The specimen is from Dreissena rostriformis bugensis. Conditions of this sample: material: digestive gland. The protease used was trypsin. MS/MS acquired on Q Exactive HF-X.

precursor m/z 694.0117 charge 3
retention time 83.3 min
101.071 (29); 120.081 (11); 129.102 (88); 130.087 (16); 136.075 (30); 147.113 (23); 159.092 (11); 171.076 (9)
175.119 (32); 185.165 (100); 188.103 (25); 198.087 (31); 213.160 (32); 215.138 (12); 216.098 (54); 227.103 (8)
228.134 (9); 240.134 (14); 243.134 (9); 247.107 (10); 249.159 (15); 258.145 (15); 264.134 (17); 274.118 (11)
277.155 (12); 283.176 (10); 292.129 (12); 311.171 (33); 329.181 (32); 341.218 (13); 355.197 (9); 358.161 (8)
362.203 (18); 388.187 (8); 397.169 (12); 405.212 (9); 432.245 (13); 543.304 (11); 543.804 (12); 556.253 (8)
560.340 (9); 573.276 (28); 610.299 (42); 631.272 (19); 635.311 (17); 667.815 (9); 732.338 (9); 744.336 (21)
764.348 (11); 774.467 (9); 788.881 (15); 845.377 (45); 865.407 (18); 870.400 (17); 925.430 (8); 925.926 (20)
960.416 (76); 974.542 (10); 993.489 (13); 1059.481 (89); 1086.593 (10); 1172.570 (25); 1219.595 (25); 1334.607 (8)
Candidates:
  LVQYLEDPEKTESWSQK [0.99]
Calculated monoisotopic mass: 2079.0161 Da
Cleavages seen: 12 of 16
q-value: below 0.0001
Labelled peaks: 185.165 [a(2)], 129.102 [y(1)-H2O], 610.299 [y(10)++], 213.160 [b(2)], 136.075 [imm Y], 101.071 [imm Q], 1219.595 [y(10)], 147.113 [y(1)], 925.926 [y(15)-NH3++], 865.407 [y(7)], 362.203 [y(3)], 870.400 [y(14)++], 635.311 [y(5)], 130.087 [y(1)-NH3], 258.145 [y(2)-NH3], 788.881 [y(13)++], 341.218 [b(3)], 993.489 [y(8)], 159.092 [imm W], 764.348 [y(6)], 405.212 [internal QYL], 732.338 [y(12)++], 355.197 [internal PEK], 667.815 [y(11)++], 925.430 [y(15)-H2O++], 1334.607 [y(11)], 358.161 [internal LED]